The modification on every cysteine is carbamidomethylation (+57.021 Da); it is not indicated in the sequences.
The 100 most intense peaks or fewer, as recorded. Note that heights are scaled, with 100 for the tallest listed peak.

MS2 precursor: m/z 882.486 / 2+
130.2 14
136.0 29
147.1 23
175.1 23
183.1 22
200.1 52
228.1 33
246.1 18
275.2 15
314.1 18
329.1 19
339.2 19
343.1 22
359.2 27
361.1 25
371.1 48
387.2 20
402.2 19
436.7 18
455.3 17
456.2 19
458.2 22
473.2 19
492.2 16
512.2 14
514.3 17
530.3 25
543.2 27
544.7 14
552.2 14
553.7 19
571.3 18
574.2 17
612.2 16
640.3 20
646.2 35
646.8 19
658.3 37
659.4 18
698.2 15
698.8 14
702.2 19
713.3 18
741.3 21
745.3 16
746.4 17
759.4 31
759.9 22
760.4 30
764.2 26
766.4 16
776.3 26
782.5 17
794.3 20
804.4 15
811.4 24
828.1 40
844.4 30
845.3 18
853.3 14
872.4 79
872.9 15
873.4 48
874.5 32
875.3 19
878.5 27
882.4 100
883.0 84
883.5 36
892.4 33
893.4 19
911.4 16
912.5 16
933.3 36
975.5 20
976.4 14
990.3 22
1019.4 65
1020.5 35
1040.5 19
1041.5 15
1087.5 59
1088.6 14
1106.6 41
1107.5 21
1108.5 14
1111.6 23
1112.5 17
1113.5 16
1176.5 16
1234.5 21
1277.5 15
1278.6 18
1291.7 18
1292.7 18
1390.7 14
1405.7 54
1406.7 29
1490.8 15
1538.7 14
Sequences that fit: {"RVDSLSTIFSQGNLVK": "confident, 99%"}
Formula: C77H130N22O25
Cleavages seen: 13 of 15
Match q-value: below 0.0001
From protein: SSU ribosomal protein S1P (Tery_2502, Q111W5)
Protein positions: 236-251
Neutral mass: 1762.957 Da
Residues whose order the peaks leave open: V2-D3, S10-Q11
Peaks accounted for:
mz,ion
147.1,y1
246.1,y2
359.2,y3
473.2,y4
530.3,y5
745.3,y7
892.4,y8
1106.6,y10
804.4,y15++
371.1,b3
458.2,b4
571.3,b5
759.4,b7
872.4,b8
436.7,b8++
1019.4,b9
1234.5,b11
1291.7,b12
1405.7,b13
759.9,b14++
455.3,y4-H2O
456.2,y4-NH3
512.2,y5-H2O
640.3,b6-H2O
741.3,b7-H2O
343.1,a3
543.2,a5
228.1,a2 or y2-H2O
553.7,y10++ or b10++
658.3,y6 or b6
1490.8,y14-H2O or a14
893.4,y8 isotope
1020.5,b9 isotope
1107.5,y10 isotope
1406.7,b13 isotope

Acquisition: Organism: Trichodesmium erythraeum IMS101. Sample details: strain: IMS101. Protease: trypsin. MS/MS acquired on Orbitrap Fusion. Expect fragment mass errors of up to 0.5 m/z.